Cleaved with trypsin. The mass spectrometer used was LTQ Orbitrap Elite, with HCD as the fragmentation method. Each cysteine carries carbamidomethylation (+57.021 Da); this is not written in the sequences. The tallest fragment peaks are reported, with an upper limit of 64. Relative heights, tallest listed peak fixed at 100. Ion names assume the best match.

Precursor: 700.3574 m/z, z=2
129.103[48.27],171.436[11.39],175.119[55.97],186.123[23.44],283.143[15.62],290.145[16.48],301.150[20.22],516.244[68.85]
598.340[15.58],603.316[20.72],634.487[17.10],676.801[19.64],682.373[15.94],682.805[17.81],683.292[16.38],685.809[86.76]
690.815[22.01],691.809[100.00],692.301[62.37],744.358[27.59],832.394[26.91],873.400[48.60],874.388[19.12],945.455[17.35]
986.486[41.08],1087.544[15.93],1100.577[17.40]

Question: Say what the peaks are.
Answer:
ion	m/z
y4	516.244
y1	175.119
y7	873.400
y8	986.486
y6	744.358
b2	186.123
b3	301.150
y2	290.145
b3-H2O	283.143

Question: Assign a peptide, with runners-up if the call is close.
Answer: GKDLLELDPEDR
ID confidence: almost certain

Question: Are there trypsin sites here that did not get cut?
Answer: The number of missed sites is 1: after K2.

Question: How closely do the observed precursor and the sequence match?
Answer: By calculation the m/z is 700.3568, which means an error of +0.8 ppm.

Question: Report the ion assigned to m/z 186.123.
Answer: That's b2 at m/z 186.123, in other words the first 2 residues (GK), charge 1+.